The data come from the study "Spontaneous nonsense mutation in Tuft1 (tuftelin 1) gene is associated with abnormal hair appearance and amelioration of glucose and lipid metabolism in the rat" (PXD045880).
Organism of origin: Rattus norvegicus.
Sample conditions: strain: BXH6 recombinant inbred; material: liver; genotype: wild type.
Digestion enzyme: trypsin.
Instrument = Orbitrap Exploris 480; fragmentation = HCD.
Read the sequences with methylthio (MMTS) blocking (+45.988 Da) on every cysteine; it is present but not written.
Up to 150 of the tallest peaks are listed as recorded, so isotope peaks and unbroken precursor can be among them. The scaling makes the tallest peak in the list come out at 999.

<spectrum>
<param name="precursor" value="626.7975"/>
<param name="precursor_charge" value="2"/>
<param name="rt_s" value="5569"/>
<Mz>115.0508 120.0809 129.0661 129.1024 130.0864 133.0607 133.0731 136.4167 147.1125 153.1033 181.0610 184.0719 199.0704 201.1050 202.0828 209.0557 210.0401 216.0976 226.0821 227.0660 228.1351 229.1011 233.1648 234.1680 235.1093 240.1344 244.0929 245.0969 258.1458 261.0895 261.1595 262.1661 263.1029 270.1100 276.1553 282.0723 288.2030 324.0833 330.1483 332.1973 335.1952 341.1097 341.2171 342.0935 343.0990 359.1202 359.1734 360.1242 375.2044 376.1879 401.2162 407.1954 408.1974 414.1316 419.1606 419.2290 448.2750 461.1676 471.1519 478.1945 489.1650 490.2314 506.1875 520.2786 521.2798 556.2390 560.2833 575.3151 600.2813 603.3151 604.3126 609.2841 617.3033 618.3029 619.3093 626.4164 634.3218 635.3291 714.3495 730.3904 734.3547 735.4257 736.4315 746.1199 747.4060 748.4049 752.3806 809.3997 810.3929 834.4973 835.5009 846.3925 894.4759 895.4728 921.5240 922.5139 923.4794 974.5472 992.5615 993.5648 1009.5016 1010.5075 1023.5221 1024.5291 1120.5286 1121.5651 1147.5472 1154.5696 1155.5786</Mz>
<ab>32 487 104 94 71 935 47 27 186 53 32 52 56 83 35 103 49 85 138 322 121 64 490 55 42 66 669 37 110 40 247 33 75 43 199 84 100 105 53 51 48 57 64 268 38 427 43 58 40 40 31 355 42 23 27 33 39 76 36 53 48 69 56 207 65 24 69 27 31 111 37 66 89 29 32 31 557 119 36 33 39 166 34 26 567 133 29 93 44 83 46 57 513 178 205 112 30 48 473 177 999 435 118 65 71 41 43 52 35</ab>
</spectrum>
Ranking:
1) DQDFLNLMEK (99%)
Chemical formula: C54H85N13O19S
Share of listed intensity explained: 64%
Cleavages seen: 8 of 9
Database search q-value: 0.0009
Measured neutral mass: 1251.580 Da
Assignments: 147.11 is y(1); 276.16 is y(2); 407.20 is y(3); 520.28 is y(4); 634.32 is y(5); 747.41 is y(6); 894.48 is y(7); 1009.50 is y(8); 244.09 is b(2); 359.12 is b(3); 506.19 is b(4); 846.39 is b(7); 129.10 is y(1)-H2O; 130.09 is y(1)-NH3; 258.15 is y(2)-H2O; 1120.53 is y(9)-NH3; 560.28 is y(9)-H2O++; 226.08 is b(2)-H2O; 227.07 is b(2)-NH3; 341.11 is b(3)-H2O; 342.09 is b(3)-NH3; 489.17 is b(4)-NH3; 216.10 is a(2); 478.19 is a(4); 228.14 is int. LN; 233.16 is int. FL-CO; 235.11 is int. DF-CO; 261.09 is int. ME; 261.16 is int. FL; 263.10 is int. DF; 341.22 is int. LNL; 359.17 is int. NLM; 375.20 is int. FLN; 376.19 is int. DFL; 490.23 is int. DFLN; 120.08 is immonium F; 234.17 is int. FL-CO isotope; 245.10 is b(2) isotope; 343.10 is b(3)-NH3 isotope; 360.12 is b(3) isotope; 408.20 is y(3) isotope; 521.28 is y(4) isotope; 635.33 is y(5) isotope; 748.40 is y(6) isotope; 895.47 is y(7) isotope; 1010.51 is y(8) isotope